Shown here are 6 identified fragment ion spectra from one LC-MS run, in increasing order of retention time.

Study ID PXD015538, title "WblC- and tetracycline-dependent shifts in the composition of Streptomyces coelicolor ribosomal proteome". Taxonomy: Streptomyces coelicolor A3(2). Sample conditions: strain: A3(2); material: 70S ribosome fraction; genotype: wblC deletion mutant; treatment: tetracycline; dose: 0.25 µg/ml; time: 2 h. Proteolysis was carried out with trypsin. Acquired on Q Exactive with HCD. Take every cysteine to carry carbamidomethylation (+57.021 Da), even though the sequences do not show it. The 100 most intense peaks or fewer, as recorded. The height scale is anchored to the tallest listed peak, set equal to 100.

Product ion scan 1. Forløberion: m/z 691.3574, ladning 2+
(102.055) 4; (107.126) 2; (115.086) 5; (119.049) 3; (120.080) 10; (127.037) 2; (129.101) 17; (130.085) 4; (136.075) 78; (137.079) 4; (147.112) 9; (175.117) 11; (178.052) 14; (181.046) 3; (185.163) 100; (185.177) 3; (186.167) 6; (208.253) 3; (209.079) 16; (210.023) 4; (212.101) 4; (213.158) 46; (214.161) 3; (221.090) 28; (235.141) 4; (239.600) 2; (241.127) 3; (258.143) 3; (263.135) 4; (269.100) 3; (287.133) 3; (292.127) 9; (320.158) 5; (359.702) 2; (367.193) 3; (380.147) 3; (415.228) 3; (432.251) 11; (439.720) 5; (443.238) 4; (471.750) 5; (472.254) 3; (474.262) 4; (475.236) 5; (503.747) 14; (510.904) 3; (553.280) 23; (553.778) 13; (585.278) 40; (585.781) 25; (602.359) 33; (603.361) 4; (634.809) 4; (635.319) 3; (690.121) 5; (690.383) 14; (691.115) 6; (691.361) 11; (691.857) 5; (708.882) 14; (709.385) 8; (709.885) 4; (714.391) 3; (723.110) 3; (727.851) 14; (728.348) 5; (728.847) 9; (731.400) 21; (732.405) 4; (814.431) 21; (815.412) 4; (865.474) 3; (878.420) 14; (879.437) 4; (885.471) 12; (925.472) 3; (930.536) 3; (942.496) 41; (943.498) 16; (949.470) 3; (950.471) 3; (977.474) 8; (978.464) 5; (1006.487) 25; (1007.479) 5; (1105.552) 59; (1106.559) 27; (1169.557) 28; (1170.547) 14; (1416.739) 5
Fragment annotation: 147.112 y1 +K | 432.251 y3 +RE | 602.359 y5 +GL | 731.400 y6 +E | 878.420 y7 +M[+15.9949] | 439.720 y7 2+ | 949.470 y8 +A | 475.236 y8 2+ | 1006.487 y9 +G | 503.747 y9 2+ | 1169.557 y10 +Y | 585.278 y10 2+ | 634.809 y11 2+ +V | 213.158 b2 +IV | 129.101 y1-H2O | 130.085 y1-NH3 | 258.143 y2-H2O | 814.431 y7-CH4SO | 885.471 y8-CH4SO | 443.238 y8-CH4SO 2+ | 942.496 y9-CH4SO | 471.750 y9-CH4SO 2+ | 1105.552 y10-CH4SO | 553.280 y10-CH4SO 2+ | 415.228 b4-H2O | 185.163 a2 | 221.090 int(YG) | 235.141 int(VY-CO) | 263.135 int(VY) | 292.127 int(YGA) | 320.158 int(VYG) | 102.055 imm. E | 136.075 imm. Y | 137.079 imm. Y isotope | 186.167 a2 isotope | 214.161 b2 isotope | 472.254 y9-CH4SO 2+ isotope | 553.778 y10-CH4SO 2+ isotope | 585.781 y10 2+ isotope | 603.361 y5 isotope | 732.405 y6 isotope | 943.498 y9-CH4SO isotope | 950.471 y8 isotope | 1106.559 y10-CH4SO isotope
Call: IVYGAM[+15.9949]EGLREK
How sure: near certain
Taxon: Streptomyces coelicolor
Measured neutral mass: 1380.700 Da

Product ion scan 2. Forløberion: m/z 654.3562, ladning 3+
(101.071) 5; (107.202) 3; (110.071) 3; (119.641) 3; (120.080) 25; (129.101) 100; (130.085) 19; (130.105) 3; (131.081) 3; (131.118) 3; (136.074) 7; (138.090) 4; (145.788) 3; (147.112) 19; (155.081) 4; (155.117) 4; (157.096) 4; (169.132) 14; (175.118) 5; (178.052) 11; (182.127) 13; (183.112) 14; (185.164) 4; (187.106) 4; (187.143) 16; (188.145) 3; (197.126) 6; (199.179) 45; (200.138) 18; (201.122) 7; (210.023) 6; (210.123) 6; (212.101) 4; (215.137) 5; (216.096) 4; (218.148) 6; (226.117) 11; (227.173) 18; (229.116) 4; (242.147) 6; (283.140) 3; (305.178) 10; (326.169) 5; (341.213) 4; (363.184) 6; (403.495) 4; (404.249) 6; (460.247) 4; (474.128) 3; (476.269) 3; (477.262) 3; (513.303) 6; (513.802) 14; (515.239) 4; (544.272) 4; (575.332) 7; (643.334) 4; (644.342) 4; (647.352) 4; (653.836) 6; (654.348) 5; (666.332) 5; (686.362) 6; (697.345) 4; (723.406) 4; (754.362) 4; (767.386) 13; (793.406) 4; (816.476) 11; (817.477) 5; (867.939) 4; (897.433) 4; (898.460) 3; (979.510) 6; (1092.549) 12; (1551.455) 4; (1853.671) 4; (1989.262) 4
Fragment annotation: 147.112 y1 +K | 218.148 y2 +A | 305.178 y3 +S | 404.249 y4 +V | 666.332 y6 +FD | 767.386 y7 +T | 1092.549 y10 +PVE | 754.362 y14 2+ | 867.939 y16 2+ +VK | 227.173 b2 +LI | 129.101 y1-H2O | 130.085 y1-NH3 | 200.138 y2-H2O | 201.122 y2-NH3 | 723.406 b7-H2O | 199.179 a2 | 326.169 int(PVE) | 120.080 imm. F | 130.105 y1-H2O isotope
Call: LIVKDGDKPVETFDVSAK
How sure: very likely
Taxon: Streptomyces coelicolor
Measured neutral mass: 1960.047 Da

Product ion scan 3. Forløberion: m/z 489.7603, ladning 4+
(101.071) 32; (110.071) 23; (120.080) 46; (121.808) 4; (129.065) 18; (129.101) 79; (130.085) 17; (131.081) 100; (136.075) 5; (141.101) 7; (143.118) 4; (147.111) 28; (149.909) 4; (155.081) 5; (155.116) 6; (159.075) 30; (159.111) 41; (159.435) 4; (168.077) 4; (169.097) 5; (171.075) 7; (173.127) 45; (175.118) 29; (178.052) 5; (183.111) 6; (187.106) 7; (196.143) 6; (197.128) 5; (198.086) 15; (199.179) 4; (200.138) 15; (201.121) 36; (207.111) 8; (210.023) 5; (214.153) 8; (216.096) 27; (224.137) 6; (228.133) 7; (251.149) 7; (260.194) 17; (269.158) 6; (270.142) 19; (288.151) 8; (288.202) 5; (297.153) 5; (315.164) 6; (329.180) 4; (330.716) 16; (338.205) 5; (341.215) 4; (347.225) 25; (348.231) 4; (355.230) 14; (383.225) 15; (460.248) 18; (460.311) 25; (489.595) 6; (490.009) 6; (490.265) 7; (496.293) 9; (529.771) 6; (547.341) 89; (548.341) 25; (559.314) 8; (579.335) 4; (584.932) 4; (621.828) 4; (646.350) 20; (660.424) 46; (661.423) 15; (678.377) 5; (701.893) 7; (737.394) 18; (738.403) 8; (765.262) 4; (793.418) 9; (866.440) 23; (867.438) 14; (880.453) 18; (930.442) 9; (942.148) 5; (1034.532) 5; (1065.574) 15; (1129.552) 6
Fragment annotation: 175.118 y1 +R | 288.202 y2 +L | 496.293 y4 +AH | 930.442 y8 | 529.771 y9 2+ +K | 1129.552 y10 +A | 621.828 y11 2+ +L | 678.377 y12 2+ +L | 159.075 b2 +SA | 216.096 b3 +G | 579.335 y5-CH4SO | 866.440 y8-CH4SO | 1065.574 y10-CH4SO | 198.086 b3-H2O | 131.081 a2 | 297.153 int(SVQ-H2O) | 315.164 int(SVQ) | 329.180 int(AKE) | 341.215 int(VQL) | 355.230 int(QLL) | 101.071 imm. Q | 110.071 imm. H | 867.438 y8-CH4SO isotope
Call: SAGASVQLLAKEGTM[+15.9949]AHLR
How sure: near certain
Taxon: Streptomyces coelicolor
Measured neutral mass: 1955.012 Da

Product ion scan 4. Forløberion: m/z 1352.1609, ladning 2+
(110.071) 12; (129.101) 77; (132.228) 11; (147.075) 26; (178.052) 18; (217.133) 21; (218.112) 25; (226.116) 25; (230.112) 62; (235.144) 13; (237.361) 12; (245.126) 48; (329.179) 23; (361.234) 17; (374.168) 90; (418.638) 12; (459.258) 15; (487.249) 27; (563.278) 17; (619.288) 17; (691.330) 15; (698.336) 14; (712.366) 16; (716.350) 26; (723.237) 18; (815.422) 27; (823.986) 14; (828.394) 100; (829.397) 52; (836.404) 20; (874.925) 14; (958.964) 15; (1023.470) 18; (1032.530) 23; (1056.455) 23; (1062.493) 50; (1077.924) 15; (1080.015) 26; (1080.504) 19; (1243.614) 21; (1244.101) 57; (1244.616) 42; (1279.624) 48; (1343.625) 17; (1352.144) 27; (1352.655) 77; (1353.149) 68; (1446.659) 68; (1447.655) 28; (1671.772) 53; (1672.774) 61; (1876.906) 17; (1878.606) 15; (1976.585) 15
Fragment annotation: 147.075 y1 +Q | 218.112 y2 +A | 1032.530 y9 | 563.278 b5 | 691.330 b6 +Q | 828.394 b7 +H | 1062.493 b9 +PH | 1446.659 b13 | 1671.772 b15 +PQ | 836.404 b15 2+ | 1243.614 b22 2+ | 245.126 b2-H2O | 235.144 a2 | 1343.625 precursor-NH3 2+ | 329.179 int(TQV) | 374.168 int(PFE) | 487.249 int(PFEI) | 619.288 int(PHGAQQ) | 712.366 int(PQPFEI) | 110.071 imm. H | 829.397 b7 isotope | 1447.655 b13 isotope | 1672.774 b15 isotope
Call: VYKGDQHPHGAQQPQPFEITQVAQ
How sure: very likely
Taxon: Streptomyces coelicolor
Measured neutral mass: 2702.307 Da

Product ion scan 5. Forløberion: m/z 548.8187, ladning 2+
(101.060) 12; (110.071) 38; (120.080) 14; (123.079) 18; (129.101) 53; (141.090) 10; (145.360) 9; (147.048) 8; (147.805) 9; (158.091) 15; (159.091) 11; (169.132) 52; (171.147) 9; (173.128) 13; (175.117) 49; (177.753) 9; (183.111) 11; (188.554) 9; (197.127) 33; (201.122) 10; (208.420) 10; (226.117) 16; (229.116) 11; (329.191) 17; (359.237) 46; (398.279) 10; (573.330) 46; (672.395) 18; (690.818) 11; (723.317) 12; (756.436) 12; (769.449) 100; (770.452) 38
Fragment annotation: 175.117 y1 +R | 359.237 y3 +LA | 573.330 y5 +VD | 672.395 y6 +V | 769.449 y7 +P | 229.116 b2 +LD | 158.091 y1-NH3 | 201.122 a2 | 169.132 int(VP-CO) | 197.127 int(VP) | 770.452 y7 isotope
Call: LDVPVVDLAR
How sure: near certain
Taxon: Streptomyces coelicolor
Measured neutral mass: 1095.623 Da

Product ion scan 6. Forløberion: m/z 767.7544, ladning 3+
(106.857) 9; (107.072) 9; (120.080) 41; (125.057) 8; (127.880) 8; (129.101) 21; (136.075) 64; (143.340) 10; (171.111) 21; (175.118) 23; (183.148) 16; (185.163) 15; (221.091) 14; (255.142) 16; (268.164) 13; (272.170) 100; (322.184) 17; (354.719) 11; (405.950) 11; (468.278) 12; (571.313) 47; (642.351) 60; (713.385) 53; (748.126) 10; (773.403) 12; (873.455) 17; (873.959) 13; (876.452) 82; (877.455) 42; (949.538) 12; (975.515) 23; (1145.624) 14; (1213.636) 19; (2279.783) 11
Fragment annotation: 175.118 y1 +R | 272.170 y2 +P | 571.313 y5 +GIE | 642.351 y6 +A | 713.385 y7 +A | 876.452 y8 +Y | 975.515 y9 +V | 1145.624 y11 +GL | 221.091 b2 +YG | 1213.636 b14 | 255.142 y2-NH3 | 171.111 int(LG) | 268.164 int(PLG) | 468.278 int(PLGVT) | 136.075 imm. Y | 877.455 y8 isotope
Call: YGVPLGVTAVGAAGLVYAAGIEPR
How sure: very likely
Taxon: Streptomyces coelicolor
Measured neutral mass: 2300.241 Da